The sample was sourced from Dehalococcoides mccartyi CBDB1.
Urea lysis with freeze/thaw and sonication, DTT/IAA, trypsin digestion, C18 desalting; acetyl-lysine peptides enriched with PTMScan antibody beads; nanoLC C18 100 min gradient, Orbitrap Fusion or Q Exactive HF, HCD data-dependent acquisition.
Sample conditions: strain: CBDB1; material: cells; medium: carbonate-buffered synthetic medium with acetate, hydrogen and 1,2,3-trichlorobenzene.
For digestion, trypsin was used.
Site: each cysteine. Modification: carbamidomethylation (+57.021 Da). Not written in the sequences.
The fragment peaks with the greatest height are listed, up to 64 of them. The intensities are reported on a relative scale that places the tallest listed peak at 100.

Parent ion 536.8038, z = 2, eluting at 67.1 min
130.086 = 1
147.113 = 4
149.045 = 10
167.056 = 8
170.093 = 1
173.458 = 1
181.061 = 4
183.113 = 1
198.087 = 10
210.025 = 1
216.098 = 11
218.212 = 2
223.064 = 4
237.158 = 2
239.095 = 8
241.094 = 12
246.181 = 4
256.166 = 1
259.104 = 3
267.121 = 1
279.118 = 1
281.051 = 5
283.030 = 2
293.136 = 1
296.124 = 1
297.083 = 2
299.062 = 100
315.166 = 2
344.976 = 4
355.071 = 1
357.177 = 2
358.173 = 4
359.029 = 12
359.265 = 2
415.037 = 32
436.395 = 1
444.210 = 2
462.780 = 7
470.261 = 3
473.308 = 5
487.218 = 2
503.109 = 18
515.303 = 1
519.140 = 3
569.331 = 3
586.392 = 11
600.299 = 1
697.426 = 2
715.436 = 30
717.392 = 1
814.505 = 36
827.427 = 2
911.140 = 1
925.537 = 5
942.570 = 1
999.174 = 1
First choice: (carb)-SQVELNLVK
Certainty: 90%
Chemical formula: C46H81N13O16
Monoisotopic mass: 1071.5924 Da
Bond coverage: 8 of 8
Source protein: Pyridine nucleotide-disulphide oxidoreductase family protein (cbdbA143, A0A916KLI9)
Neutral mass: 1071.593 Da
Residues whose order the peaks leave open: none
Annotation: {"130.086": "y1-NH3", "147.113": "y1", "237.158": "y4²⁺", "241.094": "b2-H2O", "246.181": "y2", "259.104": "b2", "357.177": "QVE internal", "358.173": "b3", "359.265": "y3", "462.780": "y8-H2O²⁺", "470.261": "QVEL internal", "473.308": "y4", "487.218": "b4", "586.392": "y5", "600.299": "b5", "697.426": "y6-H2O", "715.436": "y6", "814.505": "y7", "827.427": "b7", "925.537": "y8-NH3", "942.570": "y8"}